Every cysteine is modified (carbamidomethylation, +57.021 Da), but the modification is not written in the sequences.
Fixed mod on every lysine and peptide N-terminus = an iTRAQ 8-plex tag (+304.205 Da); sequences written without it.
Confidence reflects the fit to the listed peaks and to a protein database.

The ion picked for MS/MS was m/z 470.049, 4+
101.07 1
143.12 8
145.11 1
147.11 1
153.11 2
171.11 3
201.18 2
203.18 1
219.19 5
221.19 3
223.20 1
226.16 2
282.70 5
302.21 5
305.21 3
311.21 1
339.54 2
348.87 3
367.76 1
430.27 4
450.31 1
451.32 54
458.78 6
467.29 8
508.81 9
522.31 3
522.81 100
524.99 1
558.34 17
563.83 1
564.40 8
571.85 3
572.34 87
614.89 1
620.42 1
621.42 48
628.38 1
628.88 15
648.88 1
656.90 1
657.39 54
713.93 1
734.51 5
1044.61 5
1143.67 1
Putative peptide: ADRLVGQVLGLK 0.99
Mods: only the fixed ones
Chemical formula: C70[13C]14H149N23[15N]2O22
Protein's organism: Phaeodactylum tricornutum
Residues whose order the peaks leave open: A1-V5
Peak assignments:
101.07 1 Q immonium
143.12 8 int LG-28
145.11 1 ?
147.11 1 ?
153.11 2 ?
171.11 3 int LG
201.18 2 ?
203.18 1 ?
219.19 5 ?
221.19 3 ?
223.20 1 ?
226.16 2 y1^2
282.70 5 y2^2
302.21 5 ?
305.21 3 tag ion
311.21 1 y3^2
339.54 2 ?
348.87 3 ?
367.76 1 y4^2
430.27 4 b5^2
450.31 1 ?
451.32 54 y1
458.78 6 b6^2
467.29 8 ?
508.81 9 ?
522.31 3 ?
522.81 100 b7^2
524.99 1 ?
558.34 17 ?
563.83 1 b8-17^2
564.40 8 y2
571.85 3 ?
572.34 87 b8^2
614.89 1 ?
620.42 1 ?
621.42 48 y3
628.38 1 ?
628.88 15 b9^2
648.88 1 b10-17^2
656.90 1 ?
657.39 54 b10^2
713.93 1 b11^2
734.51 5 y4
1044.61 5 b7
1143.67 1 b8

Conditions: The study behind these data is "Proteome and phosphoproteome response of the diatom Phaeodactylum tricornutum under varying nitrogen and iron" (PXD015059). Organism: Phaeodactylum tricornutum. Sample conditions: material: cells. Digestion was done with trypsin. Spectra from LTQ Orbitrap Velos.